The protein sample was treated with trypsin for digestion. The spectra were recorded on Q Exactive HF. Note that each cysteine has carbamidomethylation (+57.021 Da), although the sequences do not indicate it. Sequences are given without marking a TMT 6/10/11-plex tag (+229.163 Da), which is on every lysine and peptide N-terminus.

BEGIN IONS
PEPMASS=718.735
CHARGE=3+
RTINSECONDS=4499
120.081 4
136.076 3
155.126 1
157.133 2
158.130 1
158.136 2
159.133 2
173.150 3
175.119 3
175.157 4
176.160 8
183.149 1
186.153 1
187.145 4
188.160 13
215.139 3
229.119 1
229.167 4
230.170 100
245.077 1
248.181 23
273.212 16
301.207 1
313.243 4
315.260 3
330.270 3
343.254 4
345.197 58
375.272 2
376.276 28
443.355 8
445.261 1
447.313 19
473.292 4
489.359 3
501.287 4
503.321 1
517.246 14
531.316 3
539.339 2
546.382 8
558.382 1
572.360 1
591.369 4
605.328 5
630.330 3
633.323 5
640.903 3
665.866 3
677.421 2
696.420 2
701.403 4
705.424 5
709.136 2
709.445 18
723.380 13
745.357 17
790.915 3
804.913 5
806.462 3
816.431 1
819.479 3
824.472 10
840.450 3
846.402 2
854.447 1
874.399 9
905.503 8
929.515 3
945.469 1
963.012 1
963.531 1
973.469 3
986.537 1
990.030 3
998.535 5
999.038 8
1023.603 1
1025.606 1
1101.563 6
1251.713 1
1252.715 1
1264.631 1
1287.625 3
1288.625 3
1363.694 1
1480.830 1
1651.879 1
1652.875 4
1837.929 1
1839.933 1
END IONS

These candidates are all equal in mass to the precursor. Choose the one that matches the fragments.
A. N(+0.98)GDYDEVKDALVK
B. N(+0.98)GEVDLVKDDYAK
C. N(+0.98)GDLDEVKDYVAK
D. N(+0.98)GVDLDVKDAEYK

Best fit: C

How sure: near certain
Annotation: y1 376.276 | y2 447.313 | y3 546.382 | y4 709.445 | y5 824.472 | y6²⁺ 591.369 | y7²⁺ 640.903 | y8²⁺ 705.424 | y10²⁺ 819.479 | y12²⁺ 905.503 | b1 345.197 | b3 517.246 | b4 630.330 | b5 745.357 | b6 874.399 | b7 973.469 | b8²⁺ 665.866 | b9²⁺ 723.380 | b10²⁺ 804.913 | b11²⁺ 854.447 | y5-H2O 806.462 | y8-H2O²⁺ 696.420 | a6 846.402 | a7 945.469 | int(DL) 229.119 | int(DE) 245.077 | int(KD) 473.292 | int(VKD) 572.360 | int(DEVK) 701.403 | immonium Y 136.076 | whole tag 230.170